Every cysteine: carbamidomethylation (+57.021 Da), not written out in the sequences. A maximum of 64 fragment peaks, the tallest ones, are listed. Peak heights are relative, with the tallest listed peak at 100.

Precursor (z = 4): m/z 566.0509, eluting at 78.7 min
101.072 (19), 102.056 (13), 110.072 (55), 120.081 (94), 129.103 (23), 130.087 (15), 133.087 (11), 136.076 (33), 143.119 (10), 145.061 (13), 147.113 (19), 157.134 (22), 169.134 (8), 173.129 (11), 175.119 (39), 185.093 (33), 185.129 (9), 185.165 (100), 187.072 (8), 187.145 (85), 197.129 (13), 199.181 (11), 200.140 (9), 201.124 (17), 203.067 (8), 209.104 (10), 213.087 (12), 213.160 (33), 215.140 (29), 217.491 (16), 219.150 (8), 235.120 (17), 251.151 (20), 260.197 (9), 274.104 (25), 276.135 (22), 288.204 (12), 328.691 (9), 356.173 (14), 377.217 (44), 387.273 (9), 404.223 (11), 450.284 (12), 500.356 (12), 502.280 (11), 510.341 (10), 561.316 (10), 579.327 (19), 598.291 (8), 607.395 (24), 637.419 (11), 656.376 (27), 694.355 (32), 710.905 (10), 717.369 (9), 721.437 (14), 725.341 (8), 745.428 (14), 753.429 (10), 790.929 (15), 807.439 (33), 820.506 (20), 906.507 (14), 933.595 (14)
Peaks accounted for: immonium E = 102.056, immonium H = 110.072, immonium F = 120.081, y1+ = 175.119, a2+ = 185.093, b2+ = 213.087, int(FAH) = 356.173, y6++ = 404.223, y3+ = 450.284, y4-H2O+ = 561.316, y4+ = 579.327, y5+ = 694.355, y12++ = 790.929, y6+ = 807.439, y7+ = 906.507
Call: DPFAHLPK(gg)STFVLDEFKR
Estimated confidence: 90%
Close rivals: nothing close
Modifications: a diglycine remnant of ubiquitin on K8; Formula: C105H157N27O29; Monoisotopic mass: 2260.1641 Da; Mass error: +4.6 ppm; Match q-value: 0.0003; From protein: Elongation factor 1-gamma (EEF1G, P26641); Organism: Homo sapiens

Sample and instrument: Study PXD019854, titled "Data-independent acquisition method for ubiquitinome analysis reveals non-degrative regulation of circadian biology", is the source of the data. The sample material stems from Homo sapiens. Experimental condition: strain: U2OS; material: cells; treatment: MG132 (proteasome inhibitor); dose: 10 µM; time: 4 h; medium: DMEM with 10% fetal bovine serum; extract: diGly (K-ε-GG) antibody enrichment; fraction: pool P2. Proteins were proteolysed with trypsin. Acquisition: HCD on Q Exactive.